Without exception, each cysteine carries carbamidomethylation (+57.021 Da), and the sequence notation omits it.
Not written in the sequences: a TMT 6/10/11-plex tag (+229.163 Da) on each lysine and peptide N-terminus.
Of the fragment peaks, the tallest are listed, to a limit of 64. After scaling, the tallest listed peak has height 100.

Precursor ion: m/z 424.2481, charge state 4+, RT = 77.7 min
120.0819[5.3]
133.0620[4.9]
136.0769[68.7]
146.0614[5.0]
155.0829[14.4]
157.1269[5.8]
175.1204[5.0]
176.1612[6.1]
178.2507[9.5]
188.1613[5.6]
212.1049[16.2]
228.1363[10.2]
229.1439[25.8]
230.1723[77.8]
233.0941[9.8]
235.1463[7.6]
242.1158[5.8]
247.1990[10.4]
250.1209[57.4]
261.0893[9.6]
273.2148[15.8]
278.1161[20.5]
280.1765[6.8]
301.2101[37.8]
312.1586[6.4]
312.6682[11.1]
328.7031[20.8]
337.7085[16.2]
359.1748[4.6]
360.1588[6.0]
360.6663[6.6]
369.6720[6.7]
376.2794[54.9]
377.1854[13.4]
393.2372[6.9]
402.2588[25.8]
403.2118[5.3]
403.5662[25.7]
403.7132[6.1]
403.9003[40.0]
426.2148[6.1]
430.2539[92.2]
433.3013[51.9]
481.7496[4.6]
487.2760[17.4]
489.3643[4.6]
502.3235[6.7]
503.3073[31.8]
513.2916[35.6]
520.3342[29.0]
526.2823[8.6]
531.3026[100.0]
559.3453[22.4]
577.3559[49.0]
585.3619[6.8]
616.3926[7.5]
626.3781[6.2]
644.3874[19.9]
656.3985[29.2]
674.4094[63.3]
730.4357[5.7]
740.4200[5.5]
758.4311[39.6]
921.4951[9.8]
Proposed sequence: AETLNYVPGSGK (confident)
Modified residues: only the fixed ones
Formula: C70[13C]8H126N16[15N]2O23
Share of listed intensity explained: 78%
Cleavages seen: 11 of 11
Observed mass: 1692.963 Da
Cleavage: one end was not made by the enzyme
Stretches of unproven order: none
Annotation: 136.0769 imm(Y), 155.0829 PG internal, 228.1363 LN internal, 230.1723 cleaved tag, 242.1158 PGS internal, 250.1209 NY-CO internal, 273.2148 a_1, 278.1161 NY internal, 280.1765 y_4-H2O^2+, 301.2101 b_1, 328.7031 y_5-H2O^2+, 337.7085 y_5^2+, 376.2794 y_1, 377.1854 NYV internal, 402.2588 a_2, 430.2539 b_2, 433.3013 y_2, 502.3235 y_3-H2O, 503.3073 a_3, 513.2916 b_3-H2O, 520.3342 y_3, 531.3026 b_3, 559.3453 y_4-H2O, 577.3559 y_4, 616.3926 a_4, 626.3781 b_4-H2O, 644.3874 b_4, 656.3985 y_5-H2O, 674.4094 y_5, 730.4357 a_5, 740.4200 b_5-H2O, 758.4311 b_5, 921.4951 b_6

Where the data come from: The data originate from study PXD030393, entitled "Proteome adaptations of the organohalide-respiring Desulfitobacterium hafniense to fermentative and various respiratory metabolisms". The biological source of the sample is Desulfitobacterium hafniense DCB-2. Experimental condition: strain: DCB-2; material: cells; extract: OFF-Gel peptide fraction; fraction: 06. The proteins had been digested by trypsin. Peptides were fragmented with HCD and the spectra were recorded on Orbitrap Fusion Lumos.